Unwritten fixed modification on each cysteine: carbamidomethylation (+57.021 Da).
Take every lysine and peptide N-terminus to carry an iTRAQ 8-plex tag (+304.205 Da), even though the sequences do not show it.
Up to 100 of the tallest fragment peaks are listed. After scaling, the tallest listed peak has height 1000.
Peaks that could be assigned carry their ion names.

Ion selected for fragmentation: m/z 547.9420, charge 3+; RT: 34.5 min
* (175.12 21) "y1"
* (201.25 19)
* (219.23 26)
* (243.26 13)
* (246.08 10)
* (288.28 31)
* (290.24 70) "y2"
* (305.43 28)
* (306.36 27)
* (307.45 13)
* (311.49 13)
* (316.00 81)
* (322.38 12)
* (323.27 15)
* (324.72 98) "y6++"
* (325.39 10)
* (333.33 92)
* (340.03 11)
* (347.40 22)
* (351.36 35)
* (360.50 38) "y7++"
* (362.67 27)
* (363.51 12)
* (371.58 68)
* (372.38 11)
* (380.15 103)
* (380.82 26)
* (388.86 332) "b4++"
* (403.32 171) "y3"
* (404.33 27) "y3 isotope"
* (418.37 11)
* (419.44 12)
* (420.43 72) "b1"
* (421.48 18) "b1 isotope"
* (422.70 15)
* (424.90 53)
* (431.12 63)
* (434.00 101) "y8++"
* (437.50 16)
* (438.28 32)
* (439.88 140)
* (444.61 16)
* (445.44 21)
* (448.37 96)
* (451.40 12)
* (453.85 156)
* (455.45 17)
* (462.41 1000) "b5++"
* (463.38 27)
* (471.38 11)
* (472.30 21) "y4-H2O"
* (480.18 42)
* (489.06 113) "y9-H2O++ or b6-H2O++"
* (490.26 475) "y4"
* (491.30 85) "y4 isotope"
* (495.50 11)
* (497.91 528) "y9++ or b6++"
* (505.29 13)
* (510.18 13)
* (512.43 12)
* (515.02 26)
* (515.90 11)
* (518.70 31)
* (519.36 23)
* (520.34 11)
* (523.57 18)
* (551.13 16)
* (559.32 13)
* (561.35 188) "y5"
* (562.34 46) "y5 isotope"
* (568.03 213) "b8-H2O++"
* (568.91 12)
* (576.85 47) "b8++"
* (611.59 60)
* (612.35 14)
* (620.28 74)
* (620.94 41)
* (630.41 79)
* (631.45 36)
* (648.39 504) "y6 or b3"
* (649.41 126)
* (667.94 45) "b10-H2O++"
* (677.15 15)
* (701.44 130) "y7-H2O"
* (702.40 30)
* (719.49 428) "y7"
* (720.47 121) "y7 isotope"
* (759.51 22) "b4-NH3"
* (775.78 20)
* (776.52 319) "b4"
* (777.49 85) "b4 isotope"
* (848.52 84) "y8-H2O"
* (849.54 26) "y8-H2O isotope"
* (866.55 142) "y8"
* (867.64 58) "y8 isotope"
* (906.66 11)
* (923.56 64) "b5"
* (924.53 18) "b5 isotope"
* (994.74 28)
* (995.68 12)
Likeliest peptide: DNNQFASASLDR (99%)
Mods: only the fixed ones
Molecular formula: C61[13C]7H108N21[15N]O25
Backbone bonds with an ion: 9 of 11
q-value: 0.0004
Protein match: Coatomer subunit beta' (Copb2, O35142)
Position in protein: 154-165
Neutral mass: 1640.804 Da

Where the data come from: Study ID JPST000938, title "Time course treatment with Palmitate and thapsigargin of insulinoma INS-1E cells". Sample organism: Rattus rattus. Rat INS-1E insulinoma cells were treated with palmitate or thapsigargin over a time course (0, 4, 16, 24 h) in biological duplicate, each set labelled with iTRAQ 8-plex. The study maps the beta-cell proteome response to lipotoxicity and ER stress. Sample conditions: material: INS-1E insulinoma cells; strain: INS-1E. Enzyme: trypsin. The spectra come from LTQ Orbitrap Velos, and fragmentation was by CID. Fragments were measured at unit resolution, so match them within 0.5 m/z.